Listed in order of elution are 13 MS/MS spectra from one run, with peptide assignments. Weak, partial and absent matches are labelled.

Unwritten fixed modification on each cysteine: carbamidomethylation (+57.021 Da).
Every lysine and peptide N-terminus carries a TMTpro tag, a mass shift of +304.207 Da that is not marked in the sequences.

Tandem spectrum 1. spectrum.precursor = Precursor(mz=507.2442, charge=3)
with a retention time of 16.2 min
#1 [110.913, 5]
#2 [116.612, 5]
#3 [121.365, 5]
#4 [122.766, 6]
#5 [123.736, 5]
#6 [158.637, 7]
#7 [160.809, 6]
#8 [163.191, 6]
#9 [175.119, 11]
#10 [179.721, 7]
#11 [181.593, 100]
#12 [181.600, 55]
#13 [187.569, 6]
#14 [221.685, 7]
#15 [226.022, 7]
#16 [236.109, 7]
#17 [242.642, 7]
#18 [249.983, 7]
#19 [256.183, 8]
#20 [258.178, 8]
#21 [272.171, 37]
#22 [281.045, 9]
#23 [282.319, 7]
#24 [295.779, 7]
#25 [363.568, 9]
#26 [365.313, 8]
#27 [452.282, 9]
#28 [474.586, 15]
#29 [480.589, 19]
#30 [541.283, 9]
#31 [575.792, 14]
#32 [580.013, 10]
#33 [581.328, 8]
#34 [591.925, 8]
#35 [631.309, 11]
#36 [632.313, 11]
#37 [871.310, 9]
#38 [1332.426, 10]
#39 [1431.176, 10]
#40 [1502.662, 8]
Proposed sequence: FETERNS[Phospho]PR, very strong, 98%
Annotated peaks:
- y1, 175.119
- y2, 272.171
- b1, 452.282
- b2, 581.328
- b6^2, 541.283
- b7-98^2, 575.792
- precursor-98^3, 474.586

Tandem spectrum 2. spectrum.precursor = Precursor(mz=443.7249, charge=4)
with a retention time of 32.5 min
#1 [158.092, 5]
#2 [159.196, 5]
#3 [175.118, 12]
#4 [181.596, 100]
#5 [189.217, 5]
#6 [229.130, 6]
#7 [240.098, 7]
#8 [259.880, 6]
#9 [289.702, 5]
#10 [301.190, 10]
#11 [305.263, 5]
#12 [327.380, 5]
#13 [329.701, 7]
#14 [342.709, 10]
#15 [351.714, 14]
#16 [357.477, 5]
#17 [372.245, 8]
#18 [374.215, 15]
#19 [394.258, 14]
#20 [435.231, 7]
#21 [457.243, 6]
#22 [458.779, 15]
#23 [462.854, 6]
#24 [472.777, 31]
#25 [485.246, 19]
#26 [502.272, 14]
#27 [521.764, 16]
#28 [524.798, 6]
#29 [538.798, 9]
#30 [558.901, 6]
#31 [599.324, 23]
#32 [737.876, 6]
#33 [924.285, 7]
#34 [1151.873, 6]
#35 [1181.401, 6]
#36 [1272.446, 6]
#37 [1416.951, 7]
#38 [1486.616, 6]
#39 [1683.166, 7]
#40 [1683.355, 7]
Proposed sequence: RAS[Phospho]TIEMPQQAR, strong, 95% or RAST[Phospho]IEMPQQAR, very weak, 5%
Positional isomers that this scan does not fully resolve.
Annotated peaks (best match):
- y1, 175.118
- y3, 374.215
- y4, 502.272
- y5, 599.324
- b5^2, 457.243
- b6^2, 521.764
- y1-17, 158.092
- y2-17, 229.130
- y4-17, 485.246
- b3-98^2, 301.190
- b4-98^2, 351.714
- b6-98^2, 472.777

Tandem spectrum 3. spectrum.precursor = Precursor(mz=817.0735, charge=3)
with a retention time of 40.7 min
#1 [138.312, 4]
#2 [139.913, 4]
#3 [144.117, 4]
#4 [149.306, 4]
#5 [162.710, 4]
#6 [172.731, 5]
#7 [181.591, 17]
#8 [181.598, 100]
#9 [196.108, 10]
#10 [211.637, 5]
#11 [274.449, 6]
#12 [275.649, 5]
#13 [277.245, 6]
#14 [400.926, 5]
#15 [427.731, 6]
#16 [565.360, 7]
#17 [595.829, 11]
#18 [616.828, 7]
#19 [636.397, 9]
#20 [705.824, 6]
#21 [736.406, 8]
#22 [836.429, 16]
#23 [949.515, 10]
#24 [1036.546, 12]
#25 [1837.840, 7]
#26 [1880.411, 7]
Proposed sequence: ETATELSGS[Phospho]PPSNGTANK, moderate, 70% or ETATELSGSPPS[Phospho]NGTANK, very weak, 10% or ETATELSGSPPSNGT[Phospho]ANK, very weak, 5%
Positional isomers that this scan does not fully resolve.
Annotated peaks (best match):
- y2, 565.360
- y3, 636.397
- b5, 836.429
- b6, 949.515
- b7, 1036.546

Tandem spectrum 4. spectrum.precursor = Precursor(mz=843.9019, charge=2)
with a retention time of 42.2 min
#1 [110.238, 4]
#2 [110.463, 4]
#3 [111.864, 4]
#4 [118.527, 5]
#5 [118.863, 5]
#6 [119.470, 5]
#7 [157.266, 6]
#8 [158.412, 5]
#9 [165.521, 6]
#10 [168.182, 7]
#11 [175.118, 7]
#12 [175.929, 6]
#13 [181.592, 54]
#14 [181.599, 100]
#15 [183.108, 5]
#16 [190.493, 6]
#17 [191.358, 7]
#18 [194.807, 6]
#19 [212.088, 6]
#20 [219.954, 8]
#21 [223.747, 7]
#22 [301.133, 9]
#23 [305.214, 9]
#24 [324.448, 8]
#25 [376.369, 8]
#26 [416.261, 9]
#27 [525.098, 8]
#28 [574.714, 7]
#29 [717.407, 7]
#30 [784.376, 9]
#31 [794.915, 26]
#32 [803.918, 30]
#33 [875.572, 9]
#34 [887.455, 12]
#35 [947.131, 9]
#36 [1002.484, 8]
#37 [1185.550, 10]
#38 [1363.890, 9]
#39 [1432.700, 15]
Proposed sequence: VNS[Phospho]DEVGGEALGR, strong, 90%
Annotated peaks:
- y1, 175.118
- y4, 416.261
- y9, 887.455
- y10, 1002.484
- y12-98, 1185.550
- precursor-98^2, 794.915
- whole tag, 305.214

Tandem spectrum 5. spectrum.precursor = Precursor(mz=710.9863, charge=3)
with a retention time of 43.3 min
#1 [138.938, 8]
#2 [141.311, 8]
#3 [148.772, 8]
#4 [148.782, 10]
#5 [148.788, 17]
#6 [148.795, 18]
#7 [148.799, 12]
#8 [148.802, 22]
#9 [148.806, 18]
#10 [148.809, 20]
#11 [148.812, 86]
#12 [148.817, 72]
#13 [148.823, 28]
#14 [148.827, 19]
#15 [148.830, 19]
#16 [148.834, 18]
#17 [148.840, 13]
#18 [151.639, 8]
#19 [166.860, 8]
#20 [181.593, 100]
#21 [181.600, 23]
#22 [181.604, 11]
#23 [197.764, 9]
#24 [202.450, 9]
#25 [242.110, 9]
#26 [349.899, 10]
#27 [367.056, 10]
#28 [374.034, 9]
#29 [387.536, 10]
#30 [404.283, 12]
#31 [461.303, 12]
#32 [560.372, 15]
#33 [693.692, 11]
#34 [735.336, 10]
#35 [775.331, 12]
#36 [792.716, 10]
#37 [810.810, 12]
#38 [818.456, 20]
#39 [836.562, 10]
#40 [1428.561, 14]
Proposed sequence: VGVEELS[Phospho]EEDQNENR, strong, 90%
Annotated peaks:
- y6, 775.331
- b1, 404.283
- b2, 461.303
- b3, 560.372
- b5, 818.456

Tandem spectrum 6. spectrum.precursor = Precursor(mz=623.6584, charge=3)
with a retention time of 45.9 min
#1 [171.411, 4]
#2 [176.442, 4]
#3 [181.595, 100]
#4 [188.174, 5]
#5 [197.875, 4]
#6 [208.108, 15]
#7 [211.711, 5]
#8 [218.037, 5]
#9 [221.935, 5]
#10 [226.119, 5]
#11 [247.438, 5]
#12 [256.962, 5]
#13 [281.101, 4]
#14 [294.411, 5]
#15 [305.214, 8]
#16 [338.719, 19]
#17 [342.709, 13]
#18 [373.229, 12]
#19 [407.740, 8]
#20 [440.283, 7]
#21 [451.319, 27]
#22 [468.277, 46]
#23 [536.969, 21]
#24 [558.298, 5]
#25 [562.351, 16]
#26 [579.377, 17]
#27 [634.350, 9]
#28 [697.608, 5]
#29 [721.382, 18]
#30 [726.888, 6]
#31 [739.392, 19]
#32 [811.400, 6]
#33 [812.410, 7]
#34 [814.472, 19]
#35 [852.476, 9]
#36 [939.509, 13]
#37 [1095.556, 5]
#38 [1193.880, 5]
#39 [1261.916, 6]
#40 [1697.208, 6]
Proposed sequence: YPSSISSS[Phospho]PQK, strong, 95%
Annotated peaks:
- y1, 451.319
- y2, 579.377
- y3^2, 338.719
- b1, 468.277
- b4, 739.392
- b5, 852.476
- b6, 939.509
- y2-17, 562.351
- y4-98^2, 373.229
- b3-18, 634.350
- b4-18, 721.382
- b8-98, 1095.556
- a1, 440.283
- internal-PQ, 226.119
- whole tag, 305.214

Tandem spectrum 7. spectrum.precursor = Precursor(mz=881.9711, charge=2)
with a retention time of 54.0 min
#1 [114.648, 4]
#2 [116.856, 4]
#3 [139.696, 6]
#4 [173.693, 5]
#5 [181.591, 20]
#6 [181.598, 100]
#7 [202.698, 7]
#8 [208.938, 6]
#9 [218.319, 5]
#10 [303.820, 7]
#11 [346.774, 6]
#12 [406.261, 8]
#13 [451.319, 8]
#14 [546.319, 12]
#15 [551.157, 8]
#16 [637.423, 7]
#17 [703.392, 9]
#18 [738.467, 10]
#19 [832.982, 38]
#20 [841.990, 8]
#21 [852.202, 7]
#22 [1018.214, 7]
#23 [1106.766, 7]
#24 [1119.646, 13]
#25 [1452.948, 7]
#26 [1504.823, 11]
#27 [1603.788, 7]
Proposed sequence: TAS[Phospho]PHFTVSK, very strong, 99%
Annotated peaks:
- y1, 451.319
- y3, 637.423
- y4, 738.467
- y7, 1119.646
- b1, 406.261
- b3-98, 546.319
- precursor-98^2, 832.982

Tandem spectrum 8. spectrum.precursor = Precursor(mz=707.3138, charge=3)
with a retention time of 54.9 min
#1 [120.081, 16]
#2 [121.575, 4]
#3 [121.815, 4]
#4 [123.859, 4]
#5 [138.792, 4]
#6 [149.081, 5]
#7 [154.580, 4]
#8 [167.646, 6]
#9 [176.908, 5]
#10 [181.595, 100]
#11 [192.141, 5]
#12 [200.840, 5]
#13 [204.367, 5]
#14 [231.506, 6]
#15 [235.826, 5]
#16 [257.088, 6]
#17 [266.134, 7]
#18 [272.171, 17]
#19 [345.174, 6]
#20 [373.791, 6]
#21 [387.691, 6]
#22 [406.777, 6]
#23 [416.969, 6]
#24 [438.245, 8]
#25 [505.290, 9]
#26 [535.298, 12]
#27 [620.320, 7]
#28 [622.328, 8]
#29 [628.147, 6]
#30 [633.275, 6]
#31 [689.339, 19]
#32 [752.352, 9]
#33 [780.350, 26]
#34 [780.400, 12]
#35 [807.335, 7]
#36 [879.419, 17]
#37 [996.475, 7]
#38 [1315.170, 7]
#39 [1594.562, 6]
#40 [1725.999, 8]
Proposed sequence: EADCVFTDASSPPS[Phospho]PR, very strong, 99%
Annotated peaks:
- y2, 272.171
- y5, 633.275
- y7, 807.335
- b2, 505.290
- b3, 620.320
- b4, 780.350
- b5, 879.419
- y4-98, 438.245
- y5-98, 535.298
- y6-98, 622.328
- y8-98, 780.400
- y10-98, 996.475
- a4, 752.352
- imm. F, 120.081

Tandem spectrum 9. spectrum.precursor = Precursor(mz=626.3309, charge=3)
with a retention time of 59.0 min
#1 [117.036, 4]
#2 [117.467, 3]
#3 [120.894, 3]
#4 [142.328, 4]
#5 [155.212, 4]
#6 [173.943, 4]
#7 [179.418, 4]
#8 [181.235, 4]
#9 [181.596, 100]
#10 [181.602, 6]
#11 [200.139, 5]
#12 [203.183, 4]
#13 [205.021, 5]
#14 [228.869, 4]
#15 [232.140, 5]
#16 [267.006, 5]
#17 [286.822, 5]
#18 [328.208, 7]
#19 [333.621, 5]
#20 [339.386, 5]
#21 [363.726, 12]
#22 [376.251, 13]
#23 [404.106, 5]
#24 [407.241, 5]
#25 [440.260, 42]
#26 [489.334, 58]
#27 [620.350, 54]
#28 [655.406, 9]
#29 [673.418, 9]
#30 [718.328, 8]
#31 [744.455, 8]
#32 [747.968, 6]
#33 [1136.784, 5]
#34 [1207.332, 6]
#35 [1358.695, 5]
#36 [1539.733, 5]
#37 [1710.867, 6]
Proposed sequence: ALPSASTQVPT[Phospho]PPAR, strong, 90%
Annotated peaks:
- y4, 440.260
- y6, 718.328
- b1, 376.251
- b2, 489.334
- b4, 673.418
- b5, 744.455
- y6-98, 620.350
- b4-18, 655.406

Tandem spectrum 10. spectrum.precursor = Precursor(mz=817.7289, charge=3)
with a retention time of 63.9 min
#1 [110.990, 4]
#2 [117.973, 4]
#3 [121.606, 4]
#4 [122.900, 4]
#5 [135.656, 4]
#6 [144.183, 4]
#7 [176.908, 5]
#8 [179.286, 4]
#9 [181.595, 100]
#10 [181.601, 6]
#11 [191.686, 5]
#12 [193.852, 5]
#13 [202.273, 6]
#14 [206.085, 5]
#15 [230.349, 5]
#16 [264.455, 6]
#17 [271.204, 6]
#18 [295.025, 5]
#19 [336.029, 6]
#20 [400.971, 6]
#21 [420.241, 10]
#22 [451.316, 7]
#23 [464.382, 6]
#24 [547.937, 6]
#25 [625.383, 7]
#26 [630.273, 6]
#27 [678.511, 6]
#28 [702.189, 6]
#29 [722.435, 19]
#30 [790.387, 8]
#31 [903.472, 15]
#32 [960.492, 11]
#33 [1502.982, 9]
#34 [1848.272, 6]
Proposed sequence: DPDSALGISDGETS[Phospho]PSSK, weak, 60% or DPDSALGIS[Phospho]DGETSPSSK, very weak, 15% or DPDSALGISDGET[Phospho]SPSSK, very weak, 10%
Positional isomers that this scan does not fully resolve.
Annotated peaks (best match):
- y1, 451.316
- y3, 625.383
- y4, 722.435
- b1, 420.241
- b5, 790.387
- b6, 903.472
- b7, 960.492

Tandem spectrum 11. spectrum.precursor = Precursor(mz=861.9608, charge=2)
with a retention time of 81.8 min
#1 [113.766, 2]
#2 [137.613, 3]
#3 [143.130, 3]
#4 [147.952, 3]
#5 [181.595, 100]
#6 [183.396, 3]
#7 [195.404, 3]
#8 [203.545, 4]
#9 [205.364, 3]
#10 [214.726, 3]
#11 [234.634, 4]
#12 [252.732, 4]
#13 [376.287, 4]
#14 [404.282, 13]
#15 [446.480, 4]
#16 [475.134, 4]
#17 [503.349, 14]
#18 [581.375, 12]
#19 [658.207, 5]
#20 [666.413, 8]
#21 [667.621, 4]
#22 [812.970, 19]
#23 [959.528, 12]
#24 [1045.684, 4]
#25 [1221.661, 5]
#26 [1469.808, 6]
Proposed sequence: VVYPPDS[Phospho]PVPLR, strong, 90%
Annotated peaks:
- y5, 581.375
- b1, 404.282
- b2, 503.349
- b3, 666.413
- y9-98, 959.528
- y11-98, 1221.661
- a1, 376.287
- precursor-98^2, 812.970

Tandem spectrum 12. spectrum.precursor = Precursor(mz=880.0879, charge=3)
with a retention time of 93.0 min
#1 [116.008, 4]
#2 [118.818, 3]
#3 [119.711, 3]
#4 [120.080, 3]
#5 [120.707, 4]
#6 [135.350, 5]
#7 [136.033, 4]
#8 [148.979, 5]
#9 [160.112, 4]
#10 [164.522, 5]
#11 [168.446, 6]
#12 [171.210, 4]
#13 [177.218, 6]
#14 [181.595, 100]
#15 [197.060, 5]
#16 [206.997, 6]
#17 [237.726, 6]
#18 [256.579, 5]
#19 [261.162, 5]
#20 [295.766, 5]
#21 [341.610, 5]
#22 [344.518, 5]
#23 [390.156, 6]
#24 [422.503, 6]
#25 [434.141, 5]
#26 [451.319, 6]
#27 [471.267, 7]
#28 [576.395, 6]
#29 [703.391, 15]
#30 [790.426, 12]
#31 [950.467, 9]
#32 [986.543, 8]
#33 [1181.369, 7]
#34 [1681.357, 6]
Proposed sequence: SPVDSPVPASMFAPEPSS[Phospho]PGAAR, weak, 45% or SPVDSPVPASMFAPEPS[Phospho]SPGAAR, very weak, 15%
Positional isomers that this scan does not fully resolve.
Annotated peaks (best match):
- y5, 471.267
- b4, 703.391
- b5, 790.426
- b7, 986.543
- y10-98, 950.467
- imm. F, 120.080

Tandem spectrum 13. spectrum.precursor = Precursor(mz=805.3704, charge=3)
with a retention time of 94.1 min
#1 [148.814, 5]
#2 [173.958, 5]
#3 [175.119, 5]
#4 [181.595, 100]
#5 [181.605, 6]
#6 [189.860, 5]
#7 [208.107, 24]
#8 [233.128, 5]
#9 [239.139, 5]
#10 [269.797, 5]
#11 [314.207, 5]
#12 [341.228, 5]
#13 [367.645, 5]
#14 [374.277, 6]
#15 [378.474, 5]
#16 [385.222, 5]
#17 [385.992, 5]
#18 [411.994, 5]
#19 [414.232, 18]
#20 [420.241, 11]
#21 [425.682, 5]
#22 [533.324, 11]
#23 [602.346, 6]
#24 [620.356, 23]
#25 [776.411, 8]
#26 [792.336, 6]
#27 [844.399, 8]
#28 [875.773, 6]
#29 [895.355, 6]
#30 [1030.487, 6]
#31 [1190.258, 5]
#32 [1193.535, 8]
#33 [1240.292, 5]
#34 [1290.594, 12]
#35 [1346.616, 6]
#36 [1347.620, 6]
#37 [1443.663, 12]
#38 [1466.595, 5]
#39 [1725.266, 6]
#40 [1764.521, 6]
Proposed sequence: DLSSS[Phospho]PPGPYGQEMYVFR, moderate, 65% or DLSS[Phospho]SPPGPYGQEMYVFR, very weak, 25%
Positional isomers that this scan does not fully resolve.
Annotated peaks (best match):
- y1, 175.119
- y6, 844.399
- y11, 1346.616
- y12, 1443.663
- b1, 420.241
- b2, 533.324
- b3, 620.356
- b3-18, 602.346
- b5-98, 776.411
- y11 13C, 1347.620

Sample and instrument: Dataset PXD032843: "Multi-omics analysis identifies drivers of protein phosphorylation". Sample organism: Mus musculus. The study asks which genetic factors drive protein phosphorylation across genetically diverse mice. Heart, kidney and liver from one male and one female mouse of each of 58 Collaborative Cross strains were profiled for proteins, phosphopeptides and transcripts. Phosphorylation QTL were mapped and mediation analysis identified kinases and other regulators. Each run is a TMT multiplex of many mice. Sample details: strain: Collaborative Cross strains (mixed in multiplex); material: heart; treatment: fasted 6 hours; extract: Fe-NTA phosphopeptide enrichment; multiplexed samples: male and female mice of 58 Collaborative Cross strains plus pooled reference. Enzymatic digestion was performed using trypsin. MS2 fragmentation method: HCD.